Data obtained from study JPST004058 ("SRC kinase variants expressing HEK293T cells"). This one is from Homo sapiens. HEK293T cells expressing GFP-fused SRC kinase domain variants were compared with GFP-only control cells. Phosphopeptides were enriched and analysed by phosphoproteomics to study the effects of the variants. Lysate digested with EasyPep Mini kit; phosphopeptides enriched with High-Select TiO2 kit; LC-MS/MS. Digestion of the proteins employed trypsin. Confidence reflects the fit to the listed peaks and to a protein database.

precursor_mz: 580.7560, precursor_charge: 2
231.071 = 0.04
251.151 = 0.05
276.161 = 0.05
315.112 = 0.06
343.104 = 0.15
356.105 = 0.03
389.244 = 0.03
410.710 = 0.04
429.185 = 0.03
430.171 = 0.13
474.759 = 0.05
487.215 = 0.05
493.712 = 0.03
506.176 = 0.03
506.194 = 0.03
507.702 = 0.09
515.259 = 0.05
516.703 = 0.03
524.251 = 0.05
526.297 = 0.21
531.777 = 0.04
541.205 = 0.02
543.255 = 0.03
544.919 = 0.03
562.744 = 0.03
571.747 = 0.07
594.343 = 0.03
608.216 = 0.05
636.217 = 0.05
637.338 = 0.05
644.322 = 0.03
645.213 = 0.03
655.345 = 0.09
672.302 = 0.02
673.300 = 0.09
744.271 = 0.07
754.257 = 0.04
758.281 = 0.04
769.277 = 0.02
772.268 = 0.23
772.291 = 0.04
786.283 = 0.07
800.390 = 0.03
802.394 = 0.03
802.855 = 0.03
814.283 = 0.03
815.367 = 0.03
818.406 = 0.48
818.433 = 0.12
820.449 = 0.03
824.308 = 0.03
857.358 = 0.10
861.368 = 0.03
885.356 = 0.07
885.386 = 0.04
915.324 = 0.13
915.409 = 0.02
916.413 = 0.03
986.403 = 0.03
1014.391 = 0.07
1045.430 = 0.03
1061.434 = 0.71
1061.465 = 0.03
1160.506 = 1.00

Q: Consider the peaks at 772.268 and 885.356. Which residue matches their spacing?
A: A residue mass of 113.084, that of leucine or isoleucine (L/I), matches the observed gap of 113.088.

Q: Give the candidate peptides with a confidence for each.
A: VY[+79.9663]YEHLEK [high]

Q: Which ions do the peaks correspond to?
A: 276.161 y2, 389.244 y3, 526.297 y4, 655.345 y5, 818.406 y6, 1061.434 y7, 343.104 b2, 506.176 b3, 772.268 b5, 885.356 b6, 1014.391 b7, 507.702 b7 2+, 637.338 y5-H2O, 800.390 y6-H2O, 754.257 b5-H2O, 315.112 a2, 744.271 a5, 857.358 a6, 986.403 a7, 531.777 parent-H3PO4 2+, 571.747 parent-H2O 2+, 1160.506 parent, 251.151 internal HL, 430.171 internal YEH, 543.255 internal YEHL

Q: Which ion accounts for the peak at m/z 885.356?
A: The peak at m/z 885.356 is assigned to b6, which represents the first 6 residues (VYYEHL), charge 1+.